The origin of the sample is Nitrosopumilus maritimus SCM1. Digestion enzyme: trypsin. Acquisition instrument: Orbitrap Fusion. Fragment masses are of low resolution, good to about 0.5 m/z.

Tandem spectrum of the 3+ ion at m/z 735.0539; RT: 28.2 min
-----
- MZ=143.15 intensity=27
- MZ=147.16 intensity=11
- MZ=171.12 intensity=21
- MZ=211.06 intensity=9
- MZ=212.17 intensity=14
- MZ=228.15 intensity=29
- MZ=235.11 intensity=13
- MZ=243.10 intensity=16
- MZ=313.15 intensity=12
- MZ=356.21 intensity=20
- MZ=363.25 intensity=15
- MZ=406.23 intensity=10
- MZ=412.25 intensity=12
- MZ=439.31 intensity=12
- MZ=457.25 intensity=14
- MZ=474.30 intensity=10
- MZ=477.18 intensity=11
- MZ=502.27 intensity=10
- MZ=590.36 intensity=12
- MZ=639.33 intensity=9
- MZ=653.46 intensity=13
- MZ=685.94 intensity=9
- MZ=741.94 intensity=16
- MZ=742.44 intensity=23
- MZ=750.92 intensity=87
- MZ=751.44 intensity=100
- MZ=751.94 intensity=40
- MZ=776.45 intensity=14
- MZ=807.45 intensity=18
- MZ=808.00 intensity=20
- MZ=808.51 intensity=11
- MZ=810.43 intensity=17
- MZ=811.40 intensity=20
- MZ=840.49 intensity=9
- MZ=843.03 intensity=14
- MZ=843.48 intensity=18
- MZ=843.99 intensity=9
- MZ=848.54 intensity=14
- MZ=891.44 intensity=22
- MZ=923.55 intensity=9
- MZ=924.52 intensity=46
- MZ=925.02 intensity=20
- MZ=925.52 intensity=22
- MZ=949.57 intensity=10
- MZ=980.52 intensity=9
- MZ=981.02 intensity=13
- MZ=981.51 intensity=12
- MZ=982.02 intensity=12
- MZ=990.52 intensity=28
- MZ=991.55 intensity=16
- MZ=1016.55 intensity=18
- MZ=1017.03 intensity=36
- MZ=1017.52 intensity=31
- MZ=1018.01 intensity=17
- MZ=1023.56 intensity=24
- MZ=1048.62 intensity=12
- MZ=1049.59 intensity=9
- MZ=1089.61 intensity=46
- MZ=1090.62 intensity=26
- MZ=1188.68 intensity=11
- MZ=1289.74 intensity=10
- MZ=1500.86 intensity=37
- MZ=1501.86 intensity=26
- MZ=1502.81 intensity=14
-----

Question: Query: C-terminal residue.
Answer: K, that is, lysine.

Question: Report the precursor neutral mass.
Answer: 2202.140 Da, from (m/z − 1.00728) × 3.

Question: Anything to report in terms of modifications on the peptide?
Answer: No modifications to list.

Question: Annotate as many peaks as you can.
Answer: 147.16 y1+, 439.31 y3+, 639.33 y5+, 776.45 y6+, 891.44 y7+, 990.52 y8+, 1089.61 y9+, 1188.68 y10+, 1289.74 y11+, 1500.86 y13+, 750.92 y13++, 807.45 y14++, 843.03 y15++, 924.52 y16++, 228.15 b2+, 356.21 b3+, 590.36 b5+, 741.94 y13-H2O++, 502.27 b4-NH3+, 991.55 y8+ isotope, 1090.62 y9+ isotope, 1501.86 y13+ isotope

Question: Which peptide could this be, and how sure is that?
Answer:
1) INQYALPNTVVVDHSIYEK (99%)

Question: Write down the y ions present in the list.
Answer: y1, y3, y5, y6, y7, y8, y9, y10, y11, y13, y14, y15 and y16.

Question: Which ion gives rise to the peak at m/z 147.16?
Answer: Ion: y1+. m/z: 147.16. Corresponds to the last residue (K), charge 1+.